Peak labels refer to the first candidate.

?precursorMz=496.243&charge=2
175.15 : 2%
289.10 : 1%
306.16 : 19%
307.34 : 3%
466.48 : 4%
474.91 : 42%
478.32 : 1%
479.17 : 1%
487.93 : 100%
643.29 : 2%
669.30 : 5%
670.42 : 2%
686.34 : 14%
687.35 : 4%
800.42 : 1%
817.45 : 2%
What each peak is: y1 = 175.15 | y2 = 306.16 | b5-NH3 = 669.30 | b5-NH3 13C = 670.42 | b5 = 686.34 | b5 13C = 687.35 | b6 = 817.45
Peptide call: (carb)-RQQTEMR
Assignment confidence: 30%
Precursor neutral mass: 990.471 Da

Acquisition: The sample originates from Acidithiobacillus caldus. Digestion: trypsin. These are CID spectra acquired on LTQ Orbitrap Elite. Expect fragment mass errors of up to 0.5 m/z.